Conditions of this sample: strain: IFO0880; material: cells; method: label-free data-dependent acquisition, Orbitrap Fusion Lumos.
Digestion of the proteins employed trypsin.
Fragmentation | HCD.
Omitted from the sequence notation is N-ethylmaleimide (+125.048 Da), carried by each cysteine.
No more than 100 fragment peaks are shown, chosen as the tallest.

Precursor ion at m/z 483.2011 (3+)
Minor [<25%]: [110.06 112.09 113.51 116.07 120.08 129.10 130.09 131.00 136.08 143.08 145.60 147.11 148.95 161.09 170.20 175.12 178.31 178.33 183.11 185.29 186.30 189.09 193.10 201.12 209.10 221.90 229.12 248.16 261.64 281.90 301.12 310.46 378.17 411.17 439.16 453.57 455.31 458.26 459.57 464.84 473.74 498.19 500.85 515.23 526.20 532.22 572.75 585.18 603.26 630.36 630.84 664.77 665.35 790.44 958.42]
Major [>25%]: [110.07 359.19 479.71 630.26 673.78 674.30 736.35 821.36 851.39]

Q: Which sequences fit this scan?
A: TSDDAHFAACER
Probability: 0.99

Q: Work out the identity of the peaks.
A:
y1 175.12
y3 532.22
y4 603.26
y5 674.30
y6 821.36
y7 958.42
y7++ 479.71
y8++ 515.23
y9++ 572.75
y10++ 630.26
y11++ 673.78
b2 189.09
y11-H2O++ 664.77
a2 161.09
int. AA 143.08
int. AH 209.10
int. DDAH 439.16
H immonium 110.07
R-NH3 immonium 112.09
F immonium 120.08

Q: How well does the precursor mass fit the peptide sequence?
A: The calculated m/z equals 483.2017; accordingly, the error equals -1.3 ppm.

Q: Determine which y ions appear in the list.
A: y1, y3, y4, y5, y6, y7, y8, y9, y10 and y11.

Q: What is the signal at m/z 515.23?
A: The ion y8++ accounts for m/z 515.23: the last 8 residues (AHFAACER), charge 2+.

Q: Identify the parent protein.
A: BY PROTMAP: gi|342320357|gb|EGU12298.1| Proteophosphoglycan 5 [Rhodotorula glutinis ATCC 204091] (FGENESH: predicted gene_18.66, A0A0K3CPJ8, Rhodotorula toruloides), residues 2628 to 2639; number of other genes with the same peptide: 1.